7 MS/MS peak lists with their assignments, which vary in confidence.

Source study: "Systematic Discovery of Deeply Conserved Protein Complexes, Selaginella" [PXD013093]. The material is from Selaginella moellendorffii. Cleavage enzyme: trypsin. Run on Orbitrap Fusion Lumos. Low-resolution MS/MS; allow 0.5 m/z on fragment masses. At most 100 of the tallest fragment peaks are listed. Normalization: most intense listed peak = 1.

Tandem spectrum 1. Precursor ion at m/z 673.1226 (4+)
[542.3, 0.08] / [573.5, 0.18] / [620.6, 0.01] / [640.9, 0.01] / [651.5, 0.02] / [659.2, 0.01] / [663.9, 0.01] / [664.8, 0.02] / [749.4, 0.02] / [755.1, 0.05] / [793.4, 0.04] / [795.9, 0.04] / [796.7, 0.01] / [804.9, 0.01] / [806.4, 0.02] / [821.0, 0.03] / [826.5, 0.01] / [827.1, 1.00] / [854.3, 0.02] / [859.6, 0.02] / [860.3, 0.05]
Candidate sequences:
1) IVTDGTENHLILWDLRPLALTGNK | about even
Explained peaks: 542.3 y10^2

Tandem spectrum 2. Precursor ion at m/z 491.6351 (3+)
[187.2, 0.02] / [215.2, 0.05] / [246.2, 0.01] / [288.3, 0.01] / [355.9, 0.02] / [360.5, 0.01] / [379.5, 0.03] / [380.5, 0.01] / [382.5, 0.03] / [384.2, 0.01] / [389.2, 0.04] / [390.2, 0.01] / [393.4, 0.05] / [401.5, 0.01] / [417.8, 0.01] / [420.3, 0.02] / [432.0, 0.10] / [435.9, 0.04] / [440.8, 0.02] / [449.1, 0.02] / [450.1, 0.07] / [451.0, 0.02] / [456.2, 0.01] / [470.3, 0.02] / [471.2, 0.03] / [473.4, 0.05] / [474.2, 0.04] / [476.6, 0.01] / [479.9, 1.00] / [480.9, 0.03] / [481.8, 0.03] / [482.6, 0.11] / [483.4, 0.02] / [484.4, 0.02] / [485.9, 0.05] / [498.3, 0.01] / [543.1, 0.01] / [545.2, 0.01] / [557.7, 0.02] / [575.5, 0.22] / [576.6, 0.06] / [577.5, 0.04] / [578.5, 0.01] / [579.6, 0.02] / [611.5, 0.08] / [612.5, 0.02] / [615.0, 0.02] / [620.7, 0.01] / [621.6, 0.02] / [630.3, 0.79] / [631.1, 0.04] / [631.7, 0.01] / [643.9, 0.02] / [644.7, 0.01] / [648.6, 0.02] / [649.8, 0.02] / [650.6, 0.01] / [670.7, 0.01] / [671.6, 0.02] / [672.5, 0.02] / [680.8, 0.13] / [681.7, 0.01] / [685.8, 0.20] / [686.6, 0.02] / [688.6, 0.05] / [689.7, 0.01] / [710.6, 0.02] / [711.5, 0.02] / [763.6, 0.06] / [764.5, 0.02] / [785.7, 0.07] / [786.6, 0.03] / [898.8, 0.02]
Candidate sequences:
1) LTTIKDILSVLEK | almost certain
Explained peaks: 215.2 b2, 389.2 y3, 390.2 y3+i, 393.4 b7^2, 575.5 y5, 576.6 y5+i, 579.6 y10^2, 630.3 y11^2, 680.8 y12^2, 688.6 y6, 689.7 y6+i, 785.7 b7, 786.6 b7+i

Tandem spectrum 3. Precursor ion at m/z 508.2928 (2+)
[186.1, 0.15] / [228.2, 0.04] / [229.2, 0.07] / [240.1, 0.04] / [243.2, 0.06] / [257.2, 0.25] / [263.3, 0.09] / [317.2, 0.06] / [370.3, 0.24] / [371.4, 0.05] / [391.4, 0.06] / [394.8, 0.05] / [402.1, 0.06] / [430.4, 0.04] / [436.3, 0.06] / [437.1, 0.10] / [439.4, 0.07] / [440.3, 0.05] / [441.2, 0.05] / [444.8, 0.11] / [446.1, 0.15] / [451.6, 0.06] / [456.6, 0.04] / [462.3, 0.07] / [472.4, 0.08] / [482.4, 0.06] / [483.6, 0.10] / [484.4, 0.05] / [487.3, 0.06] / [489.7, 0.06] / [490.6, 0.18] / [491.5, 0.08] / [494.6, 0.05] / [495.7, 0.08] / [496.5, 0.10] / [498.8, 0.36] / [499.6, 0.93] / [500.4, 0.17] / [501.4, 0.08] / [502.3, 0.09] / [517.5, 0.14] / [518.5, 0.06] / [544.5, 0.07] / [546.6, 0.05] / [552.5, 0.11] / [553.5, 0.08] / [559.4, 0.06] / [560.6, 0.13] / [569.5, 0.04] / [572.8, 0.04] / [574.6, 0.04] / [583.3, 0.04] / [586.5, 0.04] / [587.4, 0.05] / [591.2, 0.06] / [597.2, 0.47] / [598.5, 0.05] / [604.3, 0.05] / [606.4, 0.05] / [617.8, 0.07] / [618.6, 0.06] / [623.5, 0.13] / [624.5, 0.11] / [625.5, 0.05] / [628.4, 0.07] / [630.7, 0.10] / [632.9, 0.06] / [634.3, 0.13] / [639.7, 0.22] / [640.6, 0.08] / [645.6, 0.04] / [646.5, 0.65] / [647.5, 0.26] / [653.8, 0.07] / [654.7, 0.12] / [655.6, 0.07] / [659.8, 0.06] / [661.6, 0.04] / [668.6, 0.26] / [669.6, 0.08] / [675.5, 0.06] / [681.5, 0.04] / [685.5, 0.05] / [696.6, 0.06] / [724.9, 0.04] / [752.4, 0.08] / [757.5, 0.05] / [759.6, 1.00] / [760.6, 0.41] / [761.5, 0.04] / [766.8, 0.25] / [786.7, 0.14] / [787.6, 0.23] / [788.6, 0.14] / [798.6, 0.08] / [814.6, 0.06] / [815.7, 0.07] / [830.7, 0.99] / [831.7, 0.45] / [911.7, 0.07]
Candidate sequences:
1) NAALESLVAK | almost certain
Explained peaks: 186.1 b2, 229.2 a3, 240.1 b3-17, 257.2 b3, 317.2 y3, 370.3 b4, 371.4 b4+i, 430.4 y4, 482.4 b5-17, 499.6 precursor-18^2, 517.5 y5, 646.5 y6, 647.5 y6+i, 681.5 b7-18, 759.6 y7, 760.6 y7+i, 798.6 b8, 830.7 y8, 831.7 y8+i

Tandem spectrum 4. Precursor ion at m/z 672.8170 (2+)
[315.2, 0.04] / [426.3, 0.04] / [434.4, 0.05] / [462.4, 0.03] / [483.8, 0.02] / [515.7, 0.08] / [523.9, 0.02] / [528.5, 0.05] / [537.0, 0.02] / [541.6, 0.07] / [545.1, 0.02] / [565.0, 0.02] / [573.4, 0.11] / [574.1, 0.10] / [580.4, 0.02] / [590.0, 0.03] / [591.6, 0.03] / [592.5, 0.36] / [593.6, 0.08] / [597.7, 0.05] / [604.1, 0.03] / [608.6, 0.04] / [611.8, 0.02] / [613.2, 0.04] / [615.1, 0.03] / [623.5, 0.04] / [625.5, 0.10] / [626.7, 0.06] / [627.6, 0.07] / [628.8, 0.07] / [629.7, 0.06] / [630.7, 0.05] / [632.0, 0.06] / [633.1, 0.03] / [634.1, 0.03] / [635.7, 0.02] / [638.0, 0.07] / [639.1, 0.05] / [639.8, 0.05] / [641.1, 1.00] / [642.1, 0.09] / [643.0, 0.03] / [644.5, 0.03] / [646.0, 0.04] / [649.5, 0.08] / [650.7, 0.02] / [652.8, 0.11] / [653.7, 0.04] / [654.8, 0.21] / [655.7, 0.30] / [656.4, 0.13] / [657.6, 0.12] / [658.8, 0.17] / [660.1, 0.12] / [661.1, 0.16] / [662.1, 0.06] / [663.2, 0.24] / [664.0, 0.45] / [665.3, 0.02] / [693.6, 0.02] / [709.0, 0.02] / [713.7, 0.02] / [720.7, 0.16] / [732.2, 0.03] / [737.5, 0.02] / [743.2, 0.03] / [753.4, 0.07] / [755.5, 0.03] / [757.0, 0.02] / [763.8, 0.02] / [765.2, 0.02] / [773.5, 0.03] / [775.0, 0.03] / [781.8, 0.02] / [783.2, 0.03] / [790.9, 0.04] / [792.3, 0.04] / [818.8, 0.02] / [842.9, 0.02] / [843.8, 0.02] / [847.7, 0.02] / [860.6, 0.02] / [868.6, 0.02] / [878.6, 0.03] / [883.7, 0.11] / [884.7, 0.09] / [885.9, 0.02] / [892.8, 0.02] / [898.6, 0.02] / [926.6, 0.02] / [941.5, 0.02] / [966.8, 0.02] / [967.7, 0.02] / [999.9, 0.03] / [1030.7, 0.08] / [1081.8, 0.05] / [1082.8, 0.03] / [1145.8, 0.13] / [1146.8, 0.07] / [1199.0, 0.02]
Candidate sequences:
1) AQDFYKPGSM[+15.9949]GK | highly likely
Explained peaks: 434.4 a4, 462.4 b4, 573.4 y10^2, 592.5 y6, 593.6 y6+i, 625.5 b5, 664.0 precursor-18^2, 720.7 y7, 883.7 y8, 1030.7 y9, 1145.8 y10, 1146.8 y10+i

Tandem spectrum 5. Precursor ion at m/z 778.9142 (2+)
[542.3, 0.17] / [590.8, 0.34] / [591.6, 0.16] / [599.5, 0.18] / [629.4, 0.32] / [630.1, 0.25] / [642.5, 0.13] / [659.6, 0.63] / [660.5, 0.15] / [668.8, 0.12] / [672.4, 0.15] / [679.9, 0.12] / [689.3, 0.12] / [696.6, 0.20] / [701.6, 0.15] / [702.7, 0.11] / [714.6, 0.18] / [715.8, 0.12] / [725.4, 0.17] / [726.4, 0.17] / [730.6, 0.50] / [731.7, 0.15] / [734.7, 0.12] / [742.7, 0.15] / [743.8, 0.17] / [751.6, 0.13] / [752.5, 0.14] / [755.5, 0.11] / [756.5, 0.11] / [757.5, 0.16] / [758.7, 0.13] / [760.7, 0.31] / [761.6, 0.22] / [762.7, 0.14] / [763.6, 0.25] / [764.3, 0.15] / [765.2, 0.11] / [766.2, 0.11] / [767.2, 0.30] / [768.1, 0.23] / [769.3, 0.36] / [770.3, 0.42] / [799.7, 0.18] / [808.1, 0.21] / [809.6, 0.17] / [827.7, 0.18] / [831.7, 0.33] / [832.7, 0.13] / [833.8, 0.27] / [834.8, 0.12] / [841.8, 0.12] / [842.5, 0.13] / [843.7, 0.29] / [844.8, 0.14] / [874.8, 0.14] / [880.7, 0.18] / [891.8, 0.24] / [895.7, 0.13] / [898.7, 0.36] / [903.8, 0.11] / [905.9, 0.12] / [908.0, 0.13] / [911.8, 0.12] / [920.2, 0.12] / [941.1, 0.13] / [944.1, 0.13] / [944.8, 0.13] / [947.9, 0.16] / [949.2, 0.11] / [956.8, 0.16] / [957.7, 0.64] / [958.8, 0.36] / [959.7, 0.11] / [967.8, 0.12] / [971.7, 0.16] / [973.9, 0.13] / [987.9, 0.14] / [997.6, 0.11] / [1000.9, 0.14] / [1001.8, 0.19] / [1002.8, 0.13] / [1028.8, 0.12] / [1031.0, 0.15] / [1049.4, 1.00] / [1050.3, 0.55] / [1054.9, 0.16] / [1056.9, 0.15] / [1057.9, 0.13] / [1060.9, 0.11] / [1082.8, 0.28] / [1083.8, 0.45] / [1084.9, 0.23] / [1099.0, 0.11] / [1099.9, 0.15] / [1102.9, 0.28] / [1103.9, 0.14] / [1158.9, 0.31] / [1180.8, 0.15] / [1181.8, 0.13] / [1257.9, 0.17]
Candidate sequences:
1) ELGVSDILAPSNVDK | almost certain
Explained peaks: 629.4 y12^2, 642.5 y6-17, 659.6 y6, 660.5 y6+i, 714.6 b7 or y14^2, 730.6 y7, 731.7 y7+i, 770.3 precursor-18^2, 809.6 b8-18, 827.7 b8, 843.7 y8, 844.8 y8+i, 880.7 b9-18, 898.7 b9, 956.8 y9, 1082.8 b11, 1158.9 y11, 1257.9 y12

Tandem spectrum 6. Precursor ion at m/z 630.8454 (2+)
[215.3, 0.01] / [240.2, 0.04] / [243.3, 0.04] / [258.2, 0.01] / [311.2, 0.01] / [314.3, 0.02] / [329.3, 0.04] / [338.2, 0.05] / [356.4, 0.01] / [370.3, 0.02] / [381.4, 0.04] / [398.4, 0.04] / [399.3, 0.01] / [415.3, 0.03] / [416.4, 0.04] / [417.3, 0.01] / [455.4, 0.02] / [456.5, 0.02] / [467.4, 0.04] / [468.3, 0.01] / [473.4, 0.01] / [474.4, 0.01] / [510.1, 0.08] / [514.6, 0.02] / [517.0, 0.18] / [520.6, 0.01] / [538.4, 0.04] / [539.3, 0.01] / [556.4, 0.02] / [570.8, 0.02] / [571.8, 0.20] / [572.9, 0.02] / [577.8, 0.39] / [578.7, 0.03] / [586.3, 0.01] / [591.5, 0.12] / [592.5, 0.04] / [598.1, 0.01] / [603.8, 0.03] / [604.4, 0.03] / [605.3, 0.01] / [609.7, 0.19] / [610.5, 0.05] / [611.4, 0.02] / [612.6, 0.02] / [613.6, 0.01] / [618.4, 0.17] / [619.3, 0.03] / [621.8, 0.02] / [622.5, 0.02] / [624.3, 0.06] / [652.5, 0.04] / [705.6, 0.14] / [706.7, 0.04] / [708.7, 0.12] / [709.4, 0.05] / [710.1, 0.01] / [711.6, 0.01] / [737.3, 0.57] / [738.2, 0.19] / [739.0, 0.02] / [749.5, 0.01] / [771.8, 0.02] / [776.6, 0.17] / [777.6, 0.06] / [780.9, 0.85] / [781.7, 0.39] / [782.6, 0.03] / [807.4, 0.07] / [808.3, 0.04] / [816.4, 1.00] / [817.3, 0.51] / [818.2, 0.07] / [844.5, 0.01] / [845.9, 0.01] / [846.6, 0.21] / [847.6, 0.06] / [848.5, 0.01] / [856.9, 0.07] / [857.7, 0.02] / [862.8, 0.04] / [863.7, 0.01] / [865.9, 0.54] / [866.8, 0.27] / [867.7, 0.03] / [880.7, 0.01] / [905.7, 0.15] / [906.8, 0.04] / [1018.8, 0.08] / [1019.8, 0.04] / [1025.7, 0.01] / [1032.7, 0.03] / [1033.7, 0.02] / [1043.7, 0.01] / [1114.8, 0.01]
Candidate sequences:
1) ELLEANPIYAK | highly likely
Explained peaks: 243.3 b2, 381.4 y3, 467.4 b4-18, 468.3 b4-18+i, 538.4 b5-18, 539.3 b5-18+i, 556.4 b5, 591.5 y5, 592.5 y5+i, 652.5 b6-18, 705.6 y6, 706.7 y6+i, 776.6 y7, 777.6 y7+i, 905.7 y8, 906.8 y8+i, 1018.8 y9, 1019.8 y9+i

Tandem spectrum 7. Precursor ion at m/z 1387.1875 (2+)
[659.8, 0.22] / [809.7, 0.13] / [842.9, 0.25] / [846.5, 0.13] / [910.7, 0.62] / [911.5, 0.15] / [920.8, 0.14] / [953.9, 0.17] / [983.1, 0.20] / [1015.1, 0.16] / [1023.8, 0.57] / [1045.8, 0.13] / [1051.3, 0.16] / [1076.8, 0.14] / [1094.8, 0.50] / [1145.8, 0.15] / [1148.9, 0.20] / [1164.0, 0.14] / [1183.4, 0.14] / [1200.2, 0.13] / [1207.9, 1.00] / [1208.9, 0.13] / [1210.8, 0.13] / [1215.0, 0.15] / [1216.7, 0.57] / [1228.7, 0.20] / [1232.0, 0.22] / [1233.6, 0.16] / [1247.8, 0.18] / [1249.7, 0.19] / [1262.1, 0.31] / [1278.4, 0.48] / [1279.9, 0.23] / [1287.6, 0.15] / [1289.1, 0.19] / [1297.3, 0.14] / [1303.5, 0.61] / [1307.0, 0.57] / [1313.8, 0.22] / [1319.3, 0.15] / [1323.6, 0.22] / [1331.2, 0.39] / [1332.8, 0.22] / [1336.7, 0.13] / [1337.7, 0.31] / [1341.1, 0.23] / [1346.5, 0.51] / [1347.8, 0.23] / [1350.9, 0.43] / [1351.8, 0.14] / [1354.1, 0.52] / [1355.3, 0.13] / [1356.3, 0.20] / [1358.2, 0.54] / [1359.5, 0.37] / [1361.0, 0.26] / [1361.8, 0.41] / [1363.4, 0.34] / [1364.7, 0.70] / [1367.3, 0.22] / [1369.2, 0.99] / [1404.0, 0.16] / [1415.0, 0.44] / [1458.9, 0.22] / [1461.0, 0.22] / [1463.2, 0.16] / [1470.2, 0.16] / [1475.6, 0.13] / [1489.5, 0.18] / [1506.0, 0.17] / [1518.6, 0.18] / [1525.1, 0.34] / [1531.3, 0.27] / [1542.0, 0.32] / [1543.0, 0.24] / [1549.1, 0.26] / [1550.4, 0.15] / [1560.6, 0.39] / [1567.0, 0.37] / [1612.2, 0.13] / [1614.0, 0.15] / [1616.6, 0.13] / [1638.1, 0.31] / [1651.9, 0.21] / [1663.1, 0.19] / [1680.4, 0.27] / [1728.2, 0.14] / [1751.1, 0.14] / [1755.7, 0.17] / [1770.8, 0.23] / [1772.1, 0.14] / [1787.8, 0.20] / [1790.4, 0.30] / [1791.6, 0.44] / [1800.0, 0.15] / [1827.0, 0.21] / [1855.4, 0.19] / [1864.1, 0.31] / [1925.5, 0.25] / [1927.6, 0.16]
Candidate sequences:
1) ETGFDISVASEIM[+15.9949]AVLALTTSLADM[+15.9949]R | highly likely
Explained peaks: 809.7 y7, 910.7 y8, 911.5 y8+i, 920.8 b9, 1023.8 y9, 1094.8 y10, 1207.9 y11, 1208.9 y11+i, 1249.7 b12, 1307.0 y12, 1525.1 y14, 1567.0 b15, 1638.1 y15, 1751.1 b17, 1864.1 b18